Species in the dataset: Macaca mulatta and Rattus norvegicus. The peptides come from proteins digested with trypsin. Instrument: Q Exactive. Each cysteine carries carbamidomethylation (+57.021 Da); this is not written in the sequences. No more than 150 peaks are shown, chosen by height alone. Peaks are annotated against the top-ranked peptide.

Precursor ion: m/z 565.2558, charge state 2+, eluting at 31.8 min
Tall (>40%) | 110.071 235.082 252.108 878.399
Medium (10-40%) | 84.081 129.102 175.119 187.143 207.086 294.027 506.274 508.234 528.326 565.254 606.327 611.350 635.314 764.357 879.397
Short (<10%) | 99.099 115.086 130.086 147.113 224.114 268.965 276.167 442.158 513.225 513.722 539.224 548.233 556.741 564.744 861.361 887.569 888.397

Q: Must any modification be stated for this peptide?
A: No modifications to list.

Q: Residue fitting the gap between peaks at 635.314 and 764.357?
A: The spacing comes out at 129.043. That corresponds to glutamate (E), residue mass 129.043.

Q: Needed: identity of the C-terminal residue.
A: Arginine (R)

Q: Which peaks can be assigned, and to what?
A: 175.119 [y1 +R], 276.167 [y2 +T], 506.274 [y4 +MV], 635.314 [y5 +E], 764.357 [y6 +E], 878.399 [y7 +N], 508.234 [y8(2+) +H], 252.108 [b2 +NH], 235.082 [b2-NH3], 224.114 [a2], 556.741 [prec-NH3(2+)], 565.254 [prec(2+)], 110.071 [imm. H], 879.397 [y7 iso1]

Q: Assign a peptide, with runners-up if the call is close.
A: NHNEEMVTR (confidence 0.99)